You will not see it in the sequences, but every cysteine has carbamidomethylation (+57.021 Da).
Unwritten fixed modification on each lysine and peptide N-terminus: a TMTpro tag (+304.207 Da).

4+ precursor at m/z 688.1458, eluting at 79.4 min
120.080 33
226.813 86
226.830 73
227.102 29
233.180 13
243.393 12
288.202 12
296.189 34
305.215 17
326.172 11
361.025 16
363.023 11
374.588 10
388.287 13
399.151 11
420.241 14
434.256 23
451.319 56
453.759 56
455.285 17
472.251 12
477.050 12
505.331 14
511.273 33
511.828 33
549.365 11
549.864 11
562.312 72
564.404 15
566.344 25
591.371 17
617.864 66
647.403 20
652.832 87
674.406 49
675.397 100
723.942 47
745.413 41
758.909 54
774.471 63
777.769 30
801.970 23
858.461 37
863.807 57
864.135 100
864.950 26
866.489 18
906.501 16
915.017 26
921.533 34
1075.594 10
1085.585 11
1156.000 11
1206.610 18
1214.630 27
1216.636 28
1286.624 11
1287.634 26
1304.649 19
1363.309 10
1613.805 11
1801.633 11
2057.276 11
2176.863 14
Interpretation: EQIVFPEINYDKVDK, firm, 99%
Formula: C108[13C]21H204N22[15N]6O36
Theoretical neutral mass: 2748.5520 Da
Precursor error: +0.8 ppm
Explained intensity: 29%
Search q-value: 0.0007
Organism: Bdellovibrio bacteriovorus
Order taken from the database: I8-D11, K12-V13
Ion assignments: {"120.08": "Imm-F", "305.22": "whole tag", "434.26": "b(1)", "451.32": "y(1)", "549.37": "y(4)^2+", "549.86": "y(4)^2+ iso1", "562.31": "b(2)", "566.34": "y(2)", "647.40": "a(3)", "675.40": "b(3)", "774.47": "b(4)", "801.97": "y(8)^2+", "866.49": "y(9)^2+", "906.50": "y(10)-NH3^2+", "915.02": "y(10)^2+", "921.53": "b(5)"}

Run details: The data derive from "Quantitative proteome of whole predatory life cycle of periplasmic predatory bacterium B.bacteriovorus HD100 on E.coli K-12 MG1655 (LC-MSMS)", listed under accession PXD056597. The sample was sourced from Bdellovibrio bacteriovorus HD100. The sample: strain: HD100 and K-12 MG1655; material: cell pellet; genotype: wild type; medium: Ca/HEPES buffer. The enzyme used for digestion was trypsin. Spectrometer: Orbitrap Fusion Lumos.